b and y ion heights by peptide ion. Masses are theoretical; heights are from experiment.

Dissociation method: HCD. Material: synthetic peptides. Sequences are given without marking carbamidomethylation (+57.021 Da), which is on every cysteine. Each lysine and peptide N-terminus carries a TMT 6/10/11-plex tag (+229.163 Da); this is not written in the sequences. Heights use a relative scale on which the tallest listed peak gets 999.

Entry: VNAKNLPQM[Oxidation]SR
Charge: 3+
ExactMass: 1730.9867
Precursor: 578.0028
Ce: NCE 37
productMz: [175.119, 262.151, 329.239, 436.292, 443.282, 493.313, 514.319, 549.855, 598.382, 634.298, 662.411, 702.385, 735.929, 779.445, 985.620]
relInt: [303, 121, 182, 212, 91, 666, 61, 999, 61, 151, 454, 121, 61, 91, 30]
label: ["y1", "y2", "b1", "b4++", "b2", "b5++", "b3", "b6++", "b7++", "y5", "b8++", "y10++", "b9++", "b10++", "b5"]

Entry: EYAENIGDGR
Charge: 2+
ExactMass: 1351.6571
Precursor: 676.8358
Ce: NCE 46
productMz: [175.119, 232.140, 347.167, 359.213, 404.189, 517.273, 522.276, 593.313, 631.316, 722.356, 760.358, 831.396, 836.399, 994.459]
relInt: [190, 999, 30, 380, 50, 40, 270, 240, 70, 270, 20, 30, 160, 40]
label: ["y1", "y2", "y3", "b1", "y4", "y5", "b2", "b3", "y6", "b4", "y7", "y8", "b5", "y9"]

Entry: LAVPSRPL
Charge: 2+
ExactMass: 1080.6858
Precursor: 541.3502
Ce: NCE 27
productMz: [229.155, 343.254, 414.291, 427.276, 475.803, 513.360, 569.341, 668.409, 697.445, 739.446, 853.546]
relInt: [260, 220, 130, 999, 50, 370, 220, 100, 30, 260, 50]
label: ["y2", "b1", "b2", "b6++", "b7++", "b3", "y5", "y6", "b5", "y7", "b6"]

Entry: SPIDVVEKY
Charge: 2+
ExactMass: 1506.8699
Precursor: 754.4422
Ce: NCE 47
productMz: [317.202, 414.255, 527.339, 539.339, 642.366, 668.382, 741.434, 767.450, 840.503, 866.518, 969.545, 981.545, 1191.682]
relInt: [719, 50, 100, 230, 999, 130, 140, 80, 50, 40, 20, 30, 20]
label: ["b1", "b2", "b3", "y2", "b4", "y3", "b5", "y4", "b6", "y5", "b7", "y6", "y8"]

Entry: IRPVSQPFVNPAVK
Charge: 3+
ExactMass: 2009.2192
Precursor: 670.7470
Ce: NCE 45
productMz: [250.181, 298.708, 322.221, 343.254, 348.242, 376.276, 391.758, 455.787, 475.344, 499.355, 504.314, 546.381, 577.848, 596.408, 627.382, 643.434, 684.404, 695.477, 757.477, 768.448, 782.509, 856.545, 910.567, 1007.620, 1100.667, 1154.688, 1253.757, 1367.800]
relInt: [40, 20, 40, 130, 40, 999, 150, 729, 639, 140, 689, 450, 290, 10, 60, 769, 70, 40, 160, 60, 200, 30, 569, 20, 10, 110, 30, 50]
label: ["b2++", "b3++", "y4++", "b1", "b4++", "y1", "b5++", "b6++", "y2", "b2", "b7++", "y3", "b8++", "b3", "b9++", "y4", "b10++", "b4", "y5", "b12++", "b5", "y6", "b6", "b7", "y8", "b8", "b9", "b10"]

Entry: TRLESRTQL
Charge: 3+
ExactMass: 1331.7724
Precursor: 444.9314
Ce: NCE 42
productMz: [132.102, 244.163, 260.160, 300.705, 331.218, 361.208, 365.226, 408.742, 501.788, 517.309, 537.317, 604.341, 729.446, 733.384, 816.478, 846.468]
relInt: [716, 886, 75, 94, 622, 38, 999, 603, 132, 113, 829, 792, 57, 716, 151, 320]
label: ["y1", "b2++", "y2", "b3++", "b1", "y3", "b4++", "b5++", "y8++", "y4", "b7++", "y5", "b4", "y6", "b5", "y7"]

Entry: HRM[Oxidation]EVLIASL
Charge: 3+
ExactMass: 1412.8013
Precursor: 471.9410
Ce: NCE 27
productMz: [110.071, 132.102, 219.134, 290.171, 400.208, 449.742, 506.284, 562.826, 598.345, 641.861, 1011.561]
relInt: [30, 270, 370, 20, 20, 80, 440, 659, 999, 519, 20]
label: ["imm. H", "y1", "y2", "y3", "b4++", "b5++", "b6++", "b7++", "b8++", "b9++", "b6"]

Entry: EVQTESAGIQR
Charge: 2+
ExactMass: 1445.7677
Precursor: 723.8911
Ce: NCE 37
productMz: [175.119, 303.178, 359.213, 416.262, 458.281, 473.283, 544.320, 586.340, 631.352, 687.387, 760.395, 816.430, 861.442, 903.462, 974.499, 989.501, 1031.521, 1088.569, 1144.605, 1272.663]
relInt: [639, 90, 999, 30, 440, 110, 120, 430, 460, 220, 130, 330, 250, 210, 170, 290, 589, 420, 160, 170]
label: ["y1", "y2", "b1", "y3", "b2", "y4", "y5", "b3", "y6", "b4", "y7", "b5", "y8", "b6", "b7", "y9", "b8", "y10", "b9", "b10"]

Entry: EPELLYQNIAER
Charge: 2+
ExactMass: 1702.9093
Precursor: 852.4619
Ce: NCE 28
productMz: [175.119, 304.162, 359.213, 375.199, 456.266, 585.308, 602.326, 673.359, 698.392, 730.384, 811.476, 893.448, 974.540, 1006.532, 1102.598, 1119.616, 1216.641, 1248.658, 1329.725, 1345.711, 1400.762, 1529.805]
relInt: [220, 10, 999, 30, 20, 150, 30, 70, 100, 40, 180, 100, 80, 70, 30, 100, 60, 20, 40, 599, 30, 50]
label: ["y1", "y2", "b1", "y3", "b2", "b3", "y5", "y11++", "b4", "y6", "b5", "y7", "b6", "y8", "b7", "y9", "b8", "y10", "b9", "y11", "b10", "b11"]

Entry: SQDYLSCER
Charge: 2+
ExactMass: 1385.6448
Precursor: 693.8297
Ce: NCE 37
productMz: [175.119, 304.162, 317.202, 445.261, 464.192, 551.224, 560.288, 664.308, 723.351, 827.372, 836.435, 923.467, 942.399, 1070.457, 1083.498, 1212.540]
relInt: [569, 80, 180, 120, 50, 120, 999, 90, 519, 719, 280, 150, 100, 90, 40, 150]
label: ["y1", "y2", "b1", "b2", "y3", "y4", "b3", "y5", "b4", "y6", "b5", "b6", "y7", "y8", "b7", "b8"]

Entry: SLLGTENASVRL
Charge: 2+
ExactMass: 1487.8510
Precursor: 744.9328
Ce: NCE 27
productMz: [288.203, 317.202, 387.271, 430.286, 474.303, 543.370, 545.341, 600.392, 659.383, 679.385, 701.440, 788.426, 830.482, 889.474, 944.525, 946.495, 1015.562, 1059.579, 1102.594, 1172.663, 1201.663]
relInt: [100, 539, 60, 679, 70, 490, 30, 160, 380, 999, 120, 70, 290, 30, 60, 360, 60, 200, 70, 120, 30]
label: ["y2", "b1", "y3", "b2", "y4", "b3", "y5", "b4", "y6", "b11++", "b5", "y7", "b6", "y8", "b7", "y9", "b8", "y10", "b9", "y11", "b10"]

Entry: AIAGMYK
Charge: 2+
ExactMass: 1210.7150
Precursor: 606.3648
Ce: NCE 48
productMz: [301.207, 376.276, 414.291, 485.328, 539.339, 542.350, 670.380, 673.390, 727.401, 798.438, 836.454, 911.522]
relInt: [999, 410, 350, 240, 180, 290, 50, 80, 100, 80, 30, 40]
label: ["b1", "y1", "b2", "b3", "y2", "b4", "y3", "b5", "y4", "y5", "b6", "y6"]

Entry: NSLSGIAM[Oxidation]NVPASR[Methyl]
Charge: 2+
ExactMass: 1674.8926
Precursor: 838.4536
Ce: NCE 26
productMz: [189.135, 344.213, 431.245, 444.257, 543.325, 544.329, 631.361, 657.368, 688.383, 801.467, 804.403, 872.504, 875.440, 1045.546, 1132.578, 1133.582, 1232.651, 1245.662, 1332.694]
relInt: [430, 519, 390, 999, 180, 739, 400, 160, 220, 669, 90, 260, 420, 260, 420, 380, 519, 110, 120]
label: ["y1", "b1", "b2", "y4", "y5", "b3", "b4", "y6", "b5", "b6", "y7", "b7", "y8", "y10", "y11", "b9", "b10", "y12", "y13"]

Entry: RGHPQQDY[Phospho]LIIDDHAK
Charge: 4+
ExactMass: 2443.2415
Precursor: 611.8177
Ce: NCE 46
productMz: [290.679, 292.690, 339.206, 376.276, 386.271, 403.235, 407.716, 443.293, 447.313, 467.264, 524.778, 580.352, 584.372, 646.293, 699.399, 702.835, 814.426, 927.510, 1048.549]
relInt: [50, 140, 60, 569, 110, 150, 30, 90, 829, 120, 999, 290, 120, 410, 70, 100, 80, 50, 20]
label: ["b3++", "y3++", "b4++", "y1", "b1", "b5++", "y5++", "b2", "y2", "b6++", "b7++", "b3", "y3", "b8++", "y4", "b9++", "y5", "y6", "b7"]